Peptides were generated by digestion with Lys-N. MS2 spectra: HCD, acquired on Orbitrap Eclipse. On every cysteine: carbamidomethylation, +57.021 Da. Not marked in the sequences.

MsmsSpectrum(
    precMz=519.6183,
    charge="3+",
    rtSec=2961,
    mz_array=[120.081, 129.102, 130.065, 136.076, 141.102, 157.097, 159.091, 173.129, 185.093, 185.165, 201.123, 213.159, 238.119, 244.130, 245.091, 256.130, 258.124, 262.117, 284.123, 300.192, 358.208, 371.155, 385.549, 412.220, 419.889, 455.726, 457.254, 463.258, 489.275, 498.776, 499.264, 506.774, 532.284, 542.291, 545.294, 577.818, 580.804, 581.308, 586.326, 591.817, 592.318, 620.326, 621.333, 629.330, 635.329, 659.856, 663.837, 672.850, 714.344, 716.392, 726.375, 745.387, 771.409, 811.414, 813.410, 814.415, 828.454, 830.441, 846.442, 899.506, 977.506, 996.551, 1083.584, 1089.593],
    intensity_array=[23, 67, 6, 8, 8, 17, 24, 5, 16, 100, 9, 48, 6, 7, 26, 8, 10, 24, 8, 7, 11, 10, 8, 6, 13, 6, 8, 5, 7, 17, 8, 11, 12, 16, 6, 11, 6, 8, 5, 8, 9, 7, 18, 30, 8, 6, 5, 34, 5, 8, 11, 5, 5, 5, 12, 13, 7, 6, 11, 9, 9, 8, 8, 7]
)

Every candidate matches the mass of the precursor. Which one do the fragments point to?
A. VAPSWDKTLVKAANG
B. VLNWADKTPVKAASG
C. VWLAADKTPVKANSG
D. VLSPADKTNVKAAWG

D, which is VLSPADKTNVKAAWG. Matches (b and y ions) = 0 for A, 2 for B, 0 for C and 10 for D.

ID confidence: firm
Explained peaks: 262.12 = y2, 532.28 = y5, 745.39 = y7, 846.44 = y8, 545.29 = y10(2+), 580.80 = y11(2+), 629.33 = y12(2+), 419.89 = y12(3+), 672.85 = y13(2+), 213.16 = b2, 300.19 = b3, 620.33 = y12-H2O(2+), 663.84 = y13-H2O(2+), 185.17 = a2, 238.12 = internal-SPA-H2O, 256.13 = internal-SPA, 284.12 = internal-PAD, 371.16 = internal-SPAD, 412.22 = internal-PADK, 457.25 = internal-KAAW, 159.09 = imm(W), 581.31 = y11(2+) iso1